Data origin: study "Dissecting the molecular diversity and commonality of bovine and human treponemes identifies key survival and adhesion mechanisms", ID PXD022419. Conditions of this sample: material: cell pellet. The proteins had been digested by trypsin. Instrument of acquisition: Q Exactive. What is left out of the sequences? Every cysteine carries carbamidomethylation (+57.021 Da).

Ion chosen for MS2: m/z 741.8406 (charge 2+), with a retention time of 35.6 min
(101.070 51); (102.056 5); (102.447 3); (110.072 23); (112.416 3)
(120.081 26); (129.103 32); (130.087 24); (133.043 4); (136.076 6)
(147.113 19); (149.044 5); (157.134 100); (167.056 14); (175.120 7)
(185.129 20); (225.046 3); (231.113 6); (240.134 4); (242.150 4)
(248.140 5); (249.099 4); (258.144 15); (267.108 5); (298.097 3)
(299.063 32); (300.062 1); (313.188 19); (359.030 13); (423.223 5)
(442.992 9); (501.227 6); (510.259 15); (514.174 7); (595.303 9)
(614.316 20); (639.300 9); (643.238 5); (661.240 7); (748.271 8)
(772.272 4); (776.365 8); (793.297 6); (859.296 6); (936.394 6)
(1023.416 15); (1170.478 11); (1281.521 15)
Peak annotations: [(147.113, "y(1) +K"), (423.223, "y(3) +FE"), (510.259, "y(4) +S"), (639.300, "y(5) +E"), (776.365, "y(6) +H"), (936.394, "y(7) +C"), (1023.416, "y(8) +S"), (1170.478, "y(9) +F"), (185.129, "b(2) +AI"), (313.188, "b(3) +Q"), (129.103, "y(1)-H2O"), (130.087, "y(1)-NH3"), (258.144, "y(2)-H2O"), (1281.521, "y(10)-NH3"), (157.134, "a(2)"), (242.150, "int IQ"), (249.099, "int HE-H2O"), (267.108, "int HE"), (298.097, "int CH"), (514.174, "int SCHE"), (101.070, "Q immonium"), (102.056, "E immonium"), (110.072, "H immonium"), (120.081, "F immonium"), (133.043, "C(cam) immonium")]
First choice: AIQFSCHESFEK
Chance of being right: 99%
Modifications: only the fixed ones
Theoretical neutral mass: 1481.6609 Da
Bond coverage: 9 of 11
From protein: ATP-grasp domain-containing protein (TPHV1_10085, A0A0B7GSD6)
Protein positions: 164-175